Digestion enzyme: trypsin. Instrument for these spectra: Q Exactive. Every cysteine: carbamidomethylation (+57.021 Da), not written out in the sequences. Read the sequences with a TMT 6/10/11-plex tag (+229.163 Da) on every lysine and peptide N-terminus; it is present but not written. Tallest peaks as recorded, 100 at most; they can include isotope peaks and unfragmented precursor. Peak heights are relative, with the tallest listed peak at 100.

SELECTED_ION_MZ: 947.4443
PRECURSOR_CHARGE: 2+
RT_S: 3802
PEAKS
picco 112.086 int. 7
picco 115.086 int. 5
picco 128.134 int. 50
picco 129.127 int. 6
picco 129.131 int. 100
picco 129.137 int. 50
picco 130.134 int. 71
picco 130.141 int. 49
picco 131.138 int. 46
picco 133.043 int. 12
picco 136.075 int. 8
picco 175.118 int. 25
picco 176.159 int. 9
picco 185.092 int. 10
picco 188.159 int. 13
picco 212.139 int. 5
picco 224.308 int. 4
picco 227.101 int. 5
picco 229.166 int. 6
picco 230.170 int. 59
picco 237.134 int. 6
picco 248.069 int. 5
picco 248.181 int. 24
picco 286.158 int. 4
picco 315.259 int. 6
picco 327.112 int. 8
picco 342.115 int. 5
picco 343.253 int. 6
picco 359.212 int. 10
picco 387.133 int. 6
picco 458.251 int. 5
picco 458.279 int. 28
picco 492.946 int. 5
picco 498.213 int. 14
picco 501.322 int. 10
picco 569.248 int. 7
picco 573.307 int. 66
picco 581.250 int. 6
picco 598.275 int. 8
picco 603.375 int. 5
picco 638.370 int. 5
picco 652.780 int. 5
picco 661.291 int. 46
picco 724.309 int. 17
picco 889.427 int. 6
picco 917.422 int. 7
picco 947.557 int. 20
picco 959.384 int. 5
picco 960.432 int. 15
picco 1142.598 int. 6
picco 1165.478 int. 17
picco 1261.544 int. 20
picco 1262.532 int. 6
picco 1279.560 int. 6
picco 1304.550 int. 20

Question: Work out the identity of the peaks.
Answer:
ion	m/z
tag reporter	129.13
tag reporter	130.13
b3	573.31
cleaved tag	230.17
tag reporter	128.13
tag reporter	129.14
tag reporter	130.14
tag reporter	131.14
y10²⁺	661.29
b2	458.28
y1	175.12
y10-NH3	1304.55
y5	724.31
y7-NH3	960.43
y3	498.21
imm. C(cam)	133.04
internal-PS	185.09
imm. Y	136.08
internal-PSCPR	598.28
b6	917.42
imm. R-NH3	112.09
y8²⁺	569.25
b1	343.25
internal-PEC	387.13
tag reporter	129.13
a6	889.43
a1	315.26
internal-SC	248.07
internal-PE	227.10
y10-NH3²⁺	652.78

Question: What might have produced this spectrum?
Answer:
* LDDPSCPRPECYR, almost certain, 99%

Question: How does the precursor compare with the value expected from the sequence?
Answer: +1.5 ppm, based on a calculated m/z of 947.4429.

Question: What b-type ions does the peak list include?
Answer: b1, b2, b3 and b6.